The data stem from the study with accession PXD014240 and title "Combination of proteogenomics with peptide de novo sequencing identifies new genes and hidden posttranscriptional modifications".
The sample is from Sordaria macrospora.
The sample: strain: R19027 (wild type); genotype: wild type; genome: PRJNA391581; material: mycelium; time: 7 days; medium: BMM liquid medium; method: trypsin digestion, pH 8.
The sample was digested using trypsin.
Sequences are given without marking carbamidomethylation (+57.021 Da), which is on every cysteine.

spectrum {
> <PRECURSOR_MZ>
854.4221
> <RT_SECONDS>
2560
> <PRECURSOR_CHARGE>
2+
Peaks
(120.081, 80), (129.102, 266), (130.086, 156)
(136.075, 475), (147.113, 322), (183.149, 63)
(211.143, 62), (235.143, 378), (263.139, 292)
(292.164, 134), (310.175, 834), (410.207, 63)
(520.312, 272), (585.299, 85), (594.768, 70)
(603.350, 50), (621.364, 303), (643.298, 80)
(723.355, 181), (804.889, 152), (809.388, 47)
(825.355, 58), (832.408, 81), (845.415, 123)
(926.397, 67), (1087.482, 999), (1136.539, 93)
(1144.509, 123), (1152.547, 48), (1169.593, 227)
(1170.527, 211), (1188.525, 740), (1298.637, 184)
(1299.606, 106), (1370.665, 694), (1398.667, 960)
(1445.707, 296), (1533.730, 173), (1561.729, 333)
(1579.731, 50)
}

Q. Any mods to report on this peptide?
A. The answer is no.

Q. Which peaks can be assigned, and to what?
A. 120.081 = imm(F), 129.102 = y1-H2O, 130.086 = y1-NH3, 136.075 = imm(Y), 147.113 = y1, 183.149 = internal PI-CO, 211.143 = internal PI, 235.143 = a2, 263.139 = b2, 292.164 = y2-H2O, 310.175 = y2, 410.207 = b3, 520.312 = y4, 585.299 = y10 2+, 594.768 = b10 2+, 603.350 = y5-H2O, 621.364 = y5, 643.298 = b11 2+, 723.355 = y12 2+, 804.889 = y13 2+, 809.388 = b7, 845.415 = prec-H2O 2+, 1087.482 = b9, 1169.593 = y10, 1170.527 = b10-H2O, 1188.525 = b10, 1298.637 = y11, 1370.665 = a12, 1398.667 = b12, 1445.707 = y12, 1533.730 = a13, 1561.729 = b13

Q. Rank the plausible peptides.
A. VYFEGGRYDTPIYK (near certain)

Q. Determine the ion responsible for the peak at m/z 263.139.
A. The ion observed at m/z 263.139 is b2. It represents the first 2 residues (VY), charge 1+.

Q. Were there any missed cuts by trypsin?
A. Yes, 1: after R7.